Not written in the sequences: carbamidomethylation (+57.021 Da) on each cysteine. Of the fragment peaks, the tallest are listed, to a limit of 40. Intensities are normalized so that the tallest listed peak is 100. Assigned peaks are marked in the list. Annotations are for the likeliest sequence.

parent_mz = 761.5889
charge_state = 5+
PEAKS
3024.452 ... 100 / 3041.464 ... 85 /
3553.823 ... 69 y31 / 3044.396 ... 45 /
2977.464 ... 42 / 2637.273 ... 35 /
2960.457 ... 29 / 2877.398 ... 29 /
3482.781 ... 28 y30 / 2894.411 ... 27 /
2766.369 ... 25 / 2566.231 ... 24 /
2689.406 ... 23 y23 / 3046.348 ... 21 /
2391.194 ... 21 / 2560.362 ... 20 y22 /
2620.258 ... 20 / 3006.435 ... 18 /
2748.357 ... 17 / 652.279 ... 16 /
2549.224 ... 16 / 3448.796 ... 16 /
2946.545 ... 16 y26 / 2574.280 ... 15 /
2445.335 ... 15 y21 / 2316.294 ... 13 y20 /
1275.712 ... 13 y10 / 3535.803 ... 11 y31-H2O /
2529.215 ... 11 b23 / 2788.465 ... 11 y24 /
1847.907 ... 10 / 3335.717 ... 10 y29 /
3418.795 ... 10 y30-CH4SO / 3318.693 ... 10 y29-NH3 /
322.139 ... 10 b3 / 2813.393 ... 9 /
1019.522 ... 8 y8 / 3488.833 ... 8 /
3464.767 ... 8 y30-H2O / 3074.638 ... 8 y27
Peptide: SYAFNM[Oxidation]KSAVEDEGLK[Trimethyl]GKISEADKKKVLDKCQE
How sure: 15%
Competing matches: SYAFNM[Oxidation]KSAVEDEGLKGK[Trimethyl]ISEADKKKVLDKCQE - 15%
Measured neutral mass: 3802.908 Da

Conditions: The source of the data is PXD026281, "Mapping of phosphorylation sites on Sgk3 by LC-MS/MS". The sample was taken from Homo sapiens. Proteolytic enzyme: Glu-C. Mass spectrometer: Q Exactive. The software merged each recognised isotope cluster into one peak at charge 1.